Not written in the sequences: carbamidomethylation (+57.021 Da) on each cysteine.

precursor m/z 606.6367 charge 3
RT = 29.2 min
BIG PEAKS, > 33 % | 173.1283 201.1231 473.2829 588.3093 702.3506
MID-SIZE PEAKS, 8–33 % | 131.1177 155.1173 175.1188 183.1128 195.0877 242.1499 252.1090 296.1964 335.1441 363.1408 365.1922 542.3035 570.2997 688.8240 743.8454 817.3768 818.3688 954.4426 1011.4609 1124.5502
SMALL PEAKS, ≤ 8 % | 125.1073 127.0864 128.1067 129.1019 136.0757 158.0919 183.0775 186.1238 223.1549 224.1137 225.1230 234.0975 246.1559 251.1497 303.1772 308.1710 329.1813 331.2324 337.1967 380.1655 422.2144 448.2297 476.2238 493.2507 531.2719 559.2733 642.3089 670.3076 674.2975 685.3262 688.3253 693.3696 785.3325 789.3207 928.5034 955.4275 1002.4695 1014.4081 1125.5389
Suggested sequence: LSIQGGHLGHDNN(deam)GGIAR as its M+1 isotope (0.85)
Calculated mass: 1815.8976 Da; Protein: Antigen 43 (flu, P39180); Protein positions: 746-763; Measured neutral mass: 1816.888 Da (M+1 peak)
Fragment matches: y1 (175.12); y2 (246.16); y5 (473.28); y6 (588.31); y7 (702.35); y8 (817.38); y9 (954.44); y10 (1011.46); y11 (1124.55); y14(2+) (688.33); b2 (201.12); b7 (693.37); y1-NH3 (158.09); y7-NH3 (685.33); y15-NH3(2+) (743.85); b2-H2O (183.11); b3-H2O (296.20); a2 (173.13); internal GH (195.09); internal HL-CO (223.15); internal IQ (242.15); internal HL (251.15); internal GGH (252.11); internal GHL (308.17); internal SIQ (329.18); internal GGHL (365.19); internal QGGH (380.17); y14(2+) M+1 (688.82)

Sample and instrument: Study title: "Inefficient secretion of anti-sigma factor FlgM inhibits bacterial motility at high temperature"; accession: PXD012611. Sample organism: Escherichia coli. Experimental condition: run type: fraction series; material: cells; pool: peptides of all growth temperatures (37°C and 42°C); extract: high pH reversed-phase peptide fraction. The protease here was trypsin. Acquisition was done on Q Exactive.